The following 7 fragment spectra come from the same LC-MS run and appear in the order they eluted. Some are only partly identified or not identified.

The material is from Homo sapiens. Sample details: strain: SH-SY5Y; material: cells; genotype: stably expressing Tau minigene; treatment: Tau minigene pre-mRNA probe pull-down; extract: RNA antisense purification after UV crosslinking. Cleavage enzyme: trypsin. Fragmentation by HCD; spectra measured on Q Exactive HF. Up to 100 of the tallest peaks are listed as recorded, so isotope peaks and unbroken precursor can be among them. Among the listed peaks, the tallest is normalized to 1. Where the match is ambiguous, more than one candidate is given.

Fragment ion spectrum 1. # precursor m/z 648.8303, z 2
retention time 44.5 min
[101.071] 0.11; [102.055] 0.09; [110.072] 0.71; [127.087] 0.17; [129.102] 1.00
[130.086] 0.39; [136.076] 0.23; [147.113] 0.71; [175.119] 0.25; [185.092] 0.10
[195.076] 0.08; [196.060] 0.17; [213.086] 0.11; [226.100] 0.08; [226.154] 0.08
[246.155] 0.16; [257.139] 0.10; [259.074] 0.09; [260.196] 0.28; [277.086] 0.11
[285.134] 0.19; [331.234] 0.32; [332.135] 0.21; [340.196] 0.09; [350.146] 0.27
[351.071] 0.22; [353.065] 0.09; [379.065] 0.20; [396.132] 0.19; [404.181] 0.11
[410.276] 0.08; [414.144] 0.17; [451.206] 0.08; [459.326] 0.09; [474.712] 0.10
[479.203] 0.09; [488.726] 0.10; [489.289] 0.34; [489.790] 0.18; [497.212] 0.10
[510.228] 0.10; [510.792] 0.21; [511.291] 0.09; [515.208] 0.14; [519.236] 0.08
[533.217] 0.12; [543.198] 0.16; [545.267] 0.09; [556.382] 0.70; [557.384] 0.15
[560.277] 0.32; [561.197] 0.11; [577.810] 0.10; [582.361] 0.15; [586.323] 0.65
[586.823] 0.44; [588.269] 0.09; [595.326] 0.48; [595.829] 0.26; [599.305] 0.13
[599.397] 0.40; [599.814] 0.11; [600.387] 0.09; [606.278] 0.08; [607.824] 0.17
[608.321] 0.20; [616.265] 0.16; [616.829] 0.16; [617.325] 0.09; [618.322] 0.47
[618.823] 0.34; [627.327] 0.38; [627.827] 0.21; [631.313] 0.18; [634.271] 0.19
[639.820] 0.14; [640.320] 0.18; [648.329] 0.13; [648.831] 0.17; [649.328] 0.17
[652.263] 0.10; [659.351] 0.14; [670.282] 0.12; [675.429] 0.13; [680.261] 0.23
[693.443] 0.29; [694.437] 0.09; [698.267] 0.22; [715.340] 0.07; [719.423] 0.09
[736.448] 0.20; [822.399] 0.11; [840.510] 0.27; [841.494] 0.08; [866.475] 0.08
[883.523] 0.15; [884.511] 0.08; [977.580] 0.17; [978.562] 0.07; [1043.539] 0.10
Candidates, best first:
#1 EM(ox)HFHPK(carb)ALK (85%)
Molecular formula: C58H89N17O15S | Mass error: +1.2 ppm | Matched intensity: 38% | Bonds covered: 7 of 9 | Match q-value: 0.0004 | Protein match: Pyruvate carboxylase, mitochondrial (PC, P11498) | Order taken from the database: E1-M2, P6-K7
Ions assigned:
mz,ion
102.055,a(1)
110.072,imm H
129.102,y(1)-H2O
130.086,y(1)-NH3
147.113,y(1)
213.086,b(2)-CH4SO
259.074,b(2)-H2O
260.196,y(2)
277.086,b(2)
331.234,y(3)
340.196,PK(carb)A internal
350.146,b(3)-CH4SO
396.132,b(3)-H2O
414.144,b(3)
474.712,b(7)-H2O^2+
497.212,b(4)-CH4SO
510.228,b(8)-H2O^2+
510.792,y(8)^2+
511.291,y(8)^2+ isotope
519.236,b(8)^2+
543.198,b(4)-H2O
582.361,y(5)-NH3
616.829,prec-CH4SO^2+
634.271,b(5)-CH4SO
639.820,prec-H2O^2+
640.320,prec-NH3^2+
648.831,prec^2+
649.328,prec^2+ isotope
680.261,b(5)-H2O
698.267,b(5)
719.423,y(6)-NH3
736.448,y(6)
883.523,y(7)

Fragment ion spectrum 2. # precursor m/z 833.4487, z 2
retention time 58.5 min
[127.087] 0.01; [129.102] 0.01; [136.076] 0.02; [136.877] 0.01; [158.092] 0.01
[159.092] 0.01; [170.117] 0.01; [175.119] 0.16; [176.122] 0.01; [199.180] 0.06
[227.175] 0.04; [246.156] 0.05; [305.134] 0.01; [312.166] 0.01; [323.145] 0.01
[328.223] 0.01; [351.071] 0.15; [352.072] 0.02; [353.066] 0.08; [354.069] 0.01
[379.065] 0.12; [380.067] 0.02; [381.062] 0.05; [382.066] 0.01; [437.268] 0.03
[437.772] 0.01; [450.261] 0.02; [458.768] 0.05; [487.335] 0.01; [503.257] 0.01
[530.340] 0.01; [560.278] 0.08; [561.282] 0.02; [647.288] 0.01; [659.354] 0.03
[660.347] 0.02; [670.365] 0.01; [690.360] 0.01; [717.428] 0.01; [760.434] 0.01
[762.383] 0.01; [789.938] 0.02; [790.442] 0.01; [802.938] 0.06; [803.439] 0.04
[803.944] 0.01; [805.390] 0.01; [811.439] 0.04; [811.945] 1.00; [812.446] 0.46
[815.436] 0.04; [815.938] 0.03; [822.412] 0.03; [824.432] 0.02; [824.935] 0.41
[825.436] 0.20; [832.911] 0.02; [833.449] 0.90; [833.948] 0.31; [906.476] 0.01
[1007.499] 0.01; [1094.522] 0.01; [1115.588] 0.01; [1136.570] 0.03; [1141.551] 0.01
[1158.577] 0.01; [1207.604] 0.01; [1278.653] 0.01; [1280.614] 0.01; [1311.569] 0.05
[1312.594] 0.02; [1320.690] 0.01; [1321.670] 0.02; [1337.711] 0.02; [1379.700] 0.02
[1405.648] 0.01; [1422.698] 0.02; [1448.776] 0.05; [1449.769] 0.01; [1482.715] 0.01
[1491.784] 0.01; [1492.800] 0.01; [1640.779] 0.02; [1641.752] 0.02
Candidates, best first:
#1 LITYGSDRTEALK(carb)R (40%)
Ions assigned:
mz,ion
136.076,imm Y
158.092,y(1)-NH3
175.119,y(1)
176.122,y(1) isotope
199.180,a(2)
227.175,b(2)
328.223,b(3)
450.261,y(7)-NH3^2+
458.768,y(7)^2+
530.340,y(4)
760.434,y(6)
824.935,prec-NH3^2+
825.436,prec-NH3^2+ isotope
833.449,prec^2+
833.948,prec^2+ isotope
906.476,b(8)
1158.577,y(10)-NH3
1207.604,b(11)
1320.690,b(12)
1422.698,y(12)-NH3
1491.784,b(13)
1492.800,b(13) isotope

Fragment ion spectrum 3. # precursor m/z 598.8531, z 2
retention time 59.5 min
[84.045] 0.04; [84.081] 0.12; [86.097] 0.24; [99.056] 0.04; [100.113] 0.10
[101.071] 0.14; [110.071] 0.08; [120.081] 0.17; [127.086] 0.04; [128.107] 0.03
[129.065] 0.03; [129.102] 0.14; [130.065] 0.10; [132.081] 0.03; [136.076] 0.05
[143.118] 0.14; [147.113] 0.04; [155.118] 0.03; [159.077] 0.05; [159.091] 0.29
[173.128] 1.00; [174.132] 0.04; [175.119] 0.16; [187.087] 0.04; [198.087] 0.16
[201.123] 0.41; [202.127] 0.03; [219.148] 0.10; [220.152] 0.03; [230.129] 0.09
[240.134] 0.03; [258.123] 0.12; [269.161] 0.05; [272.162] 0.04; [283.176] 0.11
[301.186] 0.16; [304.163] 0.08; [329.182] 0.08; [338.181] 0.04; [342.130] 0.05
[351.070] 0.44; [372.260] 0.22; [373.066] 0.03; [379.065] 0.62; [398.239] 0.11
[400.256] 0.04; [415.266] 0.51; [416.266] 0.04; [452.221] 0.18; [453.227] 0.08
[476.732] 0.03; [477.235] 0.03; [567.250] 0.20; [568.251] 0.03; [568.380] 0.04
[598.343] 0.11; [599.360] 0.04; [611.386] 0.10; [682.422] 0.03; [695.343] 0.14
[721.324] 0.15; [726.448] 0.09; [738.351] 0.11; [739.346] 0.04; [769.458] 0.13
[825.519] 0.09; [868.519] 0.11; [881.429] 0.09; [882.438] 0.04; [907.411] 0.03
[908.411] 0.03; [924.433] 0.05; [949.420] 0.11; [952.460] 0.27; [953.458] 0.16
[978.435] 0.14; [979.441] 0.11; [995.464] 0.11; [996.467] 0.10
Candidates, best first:
#1 GTGIVSAPVPK(carb)K (90%)
Molecular formula: C53H93N15O16 | Mass error: -0.7 ppm | Matched intensity: 21% | Bonds covered: 7 of 11 | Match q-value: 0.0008 | Protein match: Small ribosomal subunit protein uS5 (RPS2, P15880) | Order taken from the database: G1-T2, G3-I4, P8-V9, P10-K11
Ions assigned:
mz,ion
84.081,imm K-NH3
86.097,imm L/I
129.102,y(1)-H2O
147.113,y(1)
159.077,b(2)
198.087,b(3)-H2O
301.186,y(2)-NH3
329.182,b(4)
398.239,y(3)-NH3
415.266,y(3)
416.266,y(3) isotope
611.386,y(5)
682.422,y(6)
769.458,y(7)
868.519,y(8)

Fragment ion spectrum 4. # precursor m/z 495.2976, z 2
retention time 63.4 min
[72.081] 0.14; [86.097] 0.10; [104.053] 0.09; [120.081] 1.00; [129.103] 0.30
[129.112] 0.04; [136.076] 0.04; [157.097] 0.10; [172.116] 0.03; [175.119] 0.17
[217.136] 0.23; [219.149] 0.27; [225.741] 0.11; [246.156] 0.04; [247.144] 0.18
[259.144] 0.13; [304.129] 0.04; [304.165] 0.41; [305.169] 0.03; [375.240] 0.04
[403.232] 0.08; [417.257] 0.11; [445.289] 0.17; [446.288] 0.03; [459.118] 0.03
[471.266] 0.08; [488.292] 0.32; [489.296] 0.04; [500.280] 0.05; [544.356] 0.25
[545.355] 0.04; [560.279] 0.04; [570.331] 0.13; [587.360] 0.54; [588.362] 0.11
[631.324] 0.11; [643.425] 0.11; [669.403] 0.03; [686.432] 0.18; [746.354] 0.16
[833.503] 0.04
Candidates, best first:
#1 GVFVVAAK(carb)R (85%)
Molecular formula: C45H76N14O11 | Mass error: -1.2 ppm | Matched intensity: 71% | Bonds covered: 6 of 8 | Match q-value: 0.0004 | Protein match: 3-ketoacyl-CoA thiolase, mitochondrial (ACAA2, P42765) | Order taken from the database: G1-V2, A7-K8
Ions assigned:
mz,ion
72.081,imm V
120.081,imm F
129.103,a(2)
129.112,imm R
157.097,b(2)
175.119,y(1)
219.149,VF-CO internal
247.144,VF internal
304.165,b(3)
305.169,b(3) isotope
375.240,a(4)
403.232,b(4)
417.257,y(3)
471.266,y(4)-NH3
488.292,y(4)
489.296,y(4) isotope
570.331,y(5)-NH3
587.360,y(5)
588.362,y(5) isotope
669.403,y(6)-NH3
686.432,y(6)
833.503,y(7)

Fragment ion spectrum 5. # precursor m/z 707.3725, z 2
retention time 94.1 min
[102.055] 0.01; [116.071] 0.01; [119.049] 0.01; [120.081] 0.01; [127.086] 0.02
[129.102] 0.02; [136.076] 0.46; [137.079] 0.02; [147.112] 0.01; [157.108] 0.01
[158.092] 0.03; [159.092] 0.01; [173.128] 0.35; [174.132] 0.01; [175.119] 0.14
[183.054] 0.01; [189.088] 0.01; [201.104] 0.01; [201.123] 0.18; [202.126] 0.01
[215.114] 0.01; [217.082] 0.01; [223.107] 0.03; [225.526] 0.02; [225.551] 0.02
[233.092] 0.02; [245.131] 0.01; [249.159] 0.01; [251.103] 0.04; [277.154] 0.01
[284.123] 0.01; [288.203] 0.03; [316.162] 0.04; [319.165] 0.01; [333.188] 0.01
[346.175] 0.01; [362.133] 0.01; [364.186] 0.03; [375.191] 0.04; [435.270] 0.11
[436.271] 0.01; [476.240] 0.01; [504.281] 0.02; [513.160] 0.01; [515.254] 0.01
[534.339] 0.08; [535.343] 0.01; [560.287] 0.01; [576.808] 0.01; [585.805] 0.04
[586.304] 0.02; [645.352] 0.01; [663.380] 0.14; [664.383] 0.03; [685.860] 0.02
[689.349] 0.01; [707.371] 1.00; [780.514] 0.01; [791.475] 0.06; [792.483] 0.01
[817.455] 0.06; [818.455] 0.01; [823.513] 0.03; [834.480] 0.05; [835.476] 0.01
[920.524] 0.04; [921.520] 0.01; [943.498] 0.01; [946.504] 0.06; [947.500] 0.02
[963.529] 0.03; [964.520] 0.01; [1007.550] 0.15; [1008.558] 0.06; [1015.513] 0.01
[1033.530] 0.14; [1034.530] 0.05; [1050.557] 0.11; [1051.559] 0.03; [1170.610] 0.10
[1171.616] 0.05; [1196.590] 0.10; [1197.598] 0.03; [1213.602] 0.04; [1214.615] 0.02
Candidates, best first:
#1 SLYSEK(carb)EVFIR (90%)
Molecular formula: C64H100N16O20 | Mass error: +0.3 ppm | Matched intensity: 77% | Bonds covered: 9 of 10 | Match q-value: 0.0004 | Protein match: Heat shock protein 75 kDa, mitochondrial (TRAP1, Q12931) | Order taken from the database: S1-L2
Ions assigned:
mz,ion
102.055,imm E
120.081,imm F
136.076,imm Y
137.079,imm Y isotope
157.108,y(1)-H2O
158.092,y(1)-NH3
173.128,a(2)
174.132,a(2) isotope
175.119,y(1)
189.088,SE-CO internal
201.123,b(2)
202.126,b(2) isotope
217.082,SE internal
223.107,YS-CO internal
233.092,YS-H2O internal
249.159,LY-CO internal
251.103,YS internal
277.154,LY internal
288.203,y(2)
346.175,b(3)-H2O
364.186,b(3)
435.270,y(3)
436.271,y(3) isotope
534.339,y(4)
535.343,y(4) isotope
663.380,y(5)
664.383,y(5) isotope
707.371,prec^2+
817.455,y(6)-NH3
818.455,y(6)-NH3 isotope
834.480,y(6)
835.476,y(6) isotope
946.504,y(7)-NH3
947.500,y(7)-NH3 isotope
963.529,y(7)
1033.530,y(8)-NH3
1034.530,y(8)-NH3 isotope
1050.557,y(8)
1051.559,y(8) isotope
1196.590,y(9)-NH3
1197.598,y(9)-NH3 isotope

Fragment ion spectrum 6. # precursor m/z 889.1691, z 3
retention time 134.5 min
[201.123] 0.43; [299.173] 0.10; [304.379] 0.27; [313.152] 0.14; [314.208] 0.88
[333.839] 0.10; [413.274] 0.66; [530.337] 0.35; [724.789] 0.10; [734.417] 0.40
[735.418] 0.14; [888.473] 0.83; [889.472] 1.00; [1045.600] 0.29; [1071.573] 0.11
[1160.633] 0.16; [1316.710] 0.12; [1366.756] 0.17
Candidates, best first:
#1 SLLVIPNTLAVNAAQDSTDLVAK(carb)LR (40%)
Ions assigned:
mz,ion
201.123,b(2)
313.152,PNT internal
314.208,b(3)
413.274,b(4)
530.337,y(4)
1045.600,y(9)
1160.633,y(10)

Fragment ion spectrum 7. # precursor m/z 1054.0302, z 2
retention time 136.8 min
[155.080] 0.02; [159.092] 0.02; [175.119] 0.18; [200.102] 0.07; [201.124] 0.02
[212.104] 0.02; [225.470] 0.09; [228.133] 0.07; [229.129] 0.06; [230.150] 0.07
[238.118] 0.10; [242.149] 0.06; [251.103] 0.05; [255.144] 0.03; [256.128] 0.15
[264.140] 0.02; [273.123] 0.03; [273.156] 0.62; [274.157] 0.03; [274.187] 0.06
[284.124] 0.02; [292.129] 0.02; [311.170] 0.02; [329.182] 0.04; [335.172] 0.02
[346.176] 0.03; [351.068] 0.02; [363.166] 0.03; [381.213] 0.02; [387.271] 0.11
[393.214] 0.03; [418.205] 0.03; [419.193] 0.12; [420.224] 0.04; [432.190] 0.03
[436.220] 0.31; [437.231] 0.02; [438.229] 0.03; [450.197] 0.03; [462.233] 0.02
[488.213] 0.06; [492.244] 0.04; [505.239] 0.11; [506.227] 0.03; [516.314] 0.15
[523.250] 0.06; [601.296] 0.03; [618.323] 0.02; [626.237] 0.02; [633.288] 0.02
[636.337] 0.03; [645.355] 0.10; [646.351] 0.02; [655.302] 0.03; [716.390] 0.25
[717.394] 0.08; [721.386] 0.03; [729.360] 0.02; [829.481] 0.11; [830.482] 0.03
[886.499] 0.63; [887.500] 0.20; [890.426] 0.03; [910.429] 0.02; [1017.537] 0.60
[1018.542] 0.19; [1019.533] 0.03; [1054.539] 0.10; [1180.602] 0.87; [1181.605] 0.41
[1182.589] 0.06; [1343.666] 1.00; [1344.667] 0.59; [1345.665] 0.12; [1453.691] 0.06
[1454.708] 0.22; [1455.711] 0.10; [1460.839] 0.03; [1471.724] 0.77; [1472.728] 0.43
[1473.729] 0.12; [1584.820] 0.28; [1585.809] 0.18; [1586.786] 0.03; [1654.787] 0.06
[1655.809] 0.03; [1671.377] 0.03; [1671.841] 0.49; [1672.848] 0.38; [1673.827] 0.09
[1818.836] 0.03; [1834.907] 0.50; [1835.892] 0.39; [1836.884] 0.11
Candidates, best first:
#1 TK(carb)YSLQYYMGLAEELVR (90%)
Molecular formula: C95H147N23O29S | Mass error: +0.1 ppm | Matched intensity: 82% | Bonds covered: 15 of 16 | Protein match: Pyruvate carboxylase, mitochondrial (PC, P11498) | Order taken from the database: T1-K2
Ions assigned:
mz,ion
175.119,y(1)
201.124,SL internal
242.149,LQ internal
251.103,YS internal
255.144,b(2)-H2O
256.128,b(2)-NH3
273.156,b(2)
274.157,b(2) isotope
274.187,y(2)
292.129,QY internal
311.170,SLQ-H2O internal
329.182,SLQ internal
335.172,K(carb)Y internal
387.271,y(3)
418.205,b(3)-H2O
419.193,b(3)-NH3
436.220,b(3)
492.244,YSLQ internal
505.239,b(4)-H2O
506.227,b(4)-NH3
516.314,y(4)
523.250,b(4)
618.323,b(5)-H2O
636.337,b(5)
645.355,y(5)
716.390,y(6)
717.394,y(6) isotope
829.481,y(7)
830.482,y(7) isotope
886.499,y(8)
887.500,y(8) isotope
910.429,b(7)-NH3
1017.537,y(9)
1018.542,y(9) isotope
1180.602,y(10)
1181.605,y(10) isotope
1343.666,y(11)
1344.667,y(11) isotope
1345.665,y(11) 2nd isotope
1454.708,y(12)-NH3
1455.711,y(12)-NH3 isotope
1471.724,y(12)
1472.728,y(12) isotope
1473.729,y(12) 2nd isotope
1584.820,y(13)
1671.841,y(14)
1672.848,y(14) isotope
1834.907,y(15)